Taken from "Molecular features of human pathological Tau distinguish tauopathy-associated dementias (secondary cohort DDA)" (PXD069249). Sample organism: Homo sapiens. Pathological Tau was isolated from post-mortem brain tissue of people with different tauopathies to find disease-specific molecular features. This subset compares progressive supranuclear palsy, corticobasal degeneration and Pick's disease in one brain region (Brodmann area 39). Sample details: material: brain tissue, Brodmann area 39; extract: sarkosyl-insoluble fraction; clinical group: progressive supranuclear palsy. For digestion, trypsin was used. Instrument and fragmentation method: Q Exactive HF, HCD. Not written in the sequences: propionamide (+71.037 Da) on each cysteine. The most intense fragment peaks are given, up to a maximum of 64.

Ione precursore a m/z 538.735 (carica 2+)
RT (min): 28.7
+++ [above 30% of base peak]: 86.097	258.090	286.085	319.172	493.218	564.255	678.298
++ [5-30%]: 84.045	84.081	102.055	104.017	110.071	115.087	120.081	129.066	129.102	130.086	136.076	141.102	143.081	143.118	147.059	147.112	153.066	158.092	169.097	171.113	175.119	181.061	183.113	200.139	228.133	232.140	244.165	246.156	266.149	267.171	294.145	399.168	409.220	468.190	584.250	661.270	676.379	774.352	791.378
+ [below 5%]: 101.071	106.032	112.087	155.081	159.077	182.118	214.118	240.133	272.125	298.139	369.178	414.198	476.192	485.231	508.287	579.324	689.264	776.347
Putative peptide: [-17.0265]-QCLNACSGR
Estimated probability: 0.99
Mods: cyclisation to pyroglutamate on the N-terminus
Calculated mass: 1075.4539 Da
Intensity explained: 58%
Bonds covered: 7 of 8
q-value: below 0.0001
Species: Homo sapiens
Ion assignments:
84.045	a1+
86.097	imm L/I
101.071	imm Q
112.087	imm R-NH3
158.092	y1-NH3+
175.119	y1+
200.139	LN-CO internal
228.133	LN internal
232.140	y2+
258.090	a2+
286.085	b2+
319.172	y3+
399.168	b3+
476.192	y4-NH3+
493.218	y4+
564.255	y5+
584.250	b5+
661.270	y6-NH3+
678.298	y6+
774.352	y7-NH3+
791.378	y7+